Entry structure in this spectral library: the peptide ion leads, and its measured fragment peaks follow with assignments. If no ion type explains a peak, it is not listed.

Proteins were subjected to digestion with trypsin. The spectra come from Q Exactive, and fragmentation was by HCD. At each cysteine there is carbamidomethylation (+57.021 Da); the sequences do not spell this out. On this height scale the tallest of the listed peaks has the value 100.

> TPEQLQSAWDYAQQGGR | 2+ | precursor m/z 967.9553
1238.554 : 100 y11 | 779.378 : 80 y7
1080.483 : 72 y9 | 456.207 : 62 b4
355.161 : 62 int PEQ | 1366.616 : 54 y12
1151.524 : 51 y10 | 894.405 : 51 y8
199.108 : 37 b2 | 569.294 : 35 b5
1479.691 : 34 y13 | 1349.588 : 33 y12-NH3
328.150 : 32 b3 | 616.316 : 32 y6
171.112 : 27 a2 | 227.103 : 25 int PE
289.161 : 23 y3 | 545.282 : 21 y5
541.299 : 21 a5 | 310.139 : 20 b3-H2O
417.222 : 19 y4 | 697.348 : 15 b6
551.281 : 15 b5-H2O | 468.246 : 14 int PEQL
258.107 : 14 int EQ | 240.097 : 13 int EQ-H2O
439.182 : 13 b4-NH3 | 596.301 : 13 int PEQLQ
242.149 : 12 int QL | 438.196 : 12 b4-H2O
175.119 : 10 y1 | 1590.733 : 8 y14-NH3
1348.592 : 8 y12-H2O
Assignment confidence: 99%

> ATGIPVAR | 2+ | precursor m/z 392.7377
442.276 : 100 y4 | 212.102 : 37 b3-H2O
612.381 : 35 y6 | 175.119 : 28 y1
145.097 : 16 a2 | 221.642 : 14 y4++
173.092 : 12 b2 | 425.250 : 12 y4-NH3
155.081 : 10 b2-H2O | 169.133 : 10 int PV-CO
197.128 : 7 int PV | 229.129 : 7 y2-NH3
230.113 : 6 b3 | 246.155 : 5 y2
268.164 : 5 int GIP | 345.223 : 4 y3
158.092 : 4 y1-NH3 | 112.087 : 3 Imm-R-NH3
713.427 : 3 y7 | 555.362 : 3 y5
Assignment confidence: 99%

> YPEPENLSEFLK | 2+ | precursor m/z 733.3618
1076.569 : 100 y9 | 233.130 : 81 a2
136.075 : 77 Imm-Y | 390.167 : 67 b3
227.102 : 67 int PE | 261.124 : 64 b2
147.113 : 55 y1 | 199.107 : 46 int PE-CO
129.102 : 41 y1-H2O | 120.081 : 36 Imm-F
538.784 : 36 y9++ | 130.086 : 29 y1-NH3
372.157 : 28 b3-H2O | 623.340 : 20 y5
260.196 : 20 y2 | 850.464 : 16 y7
Assignment confidence: 99%

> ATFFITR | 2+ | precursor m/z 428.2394
120.081 : 100 Imm-F | 536.318 : 71 y4
683.386 : 60 y5 | 389.249 : 40 y3
175.119 : 33 y1 | 145.097 : 29 a2
173.092 : 17 b2 | 259.139 : 15 y2-NH3
276.167 : 11 y2 | 158.092 : 9 y1-NH3
Assignment confidence: 99%

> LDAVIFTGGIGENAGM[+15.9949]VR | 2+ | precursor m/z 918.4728
300.155 : 100 b3 | 399.223 : 66 b4
233.164 : 62 int IF-CO | 261.159 : 51 int IF
1260.632 : 50 y13-CH4SO | 1012.516 : 44 y11-CH4SO
371.228 : 42 a4 | 1076.514 : 41 y11
849.388 : 41 y8 | 1113.562 : 39 y12-CH4SO
1324.630 : 39 y13 | 229.118 : 37 b2
1177.562 : 37 y12 | 120.081 : 35 Imm-F
785.389 : 34 y8-CH4SO | 286.139 : 31 int DAV
1373.714 : 21 y14-CH4SO | 1019.490 : 17 y10
1437.712 : 15 y14 | 955.494 : 14 y10-CH4SO
175.119 : 13 y1 | 663.323 : 11 y6
143.118 : 10 int AV-CO | 512.308 : 10 b5
284.195 : 8 int AVI | 171.112 : 8 int AV
478.243 : 8 y4 | 962.467 : 8 y9
Assignment confidence: 99%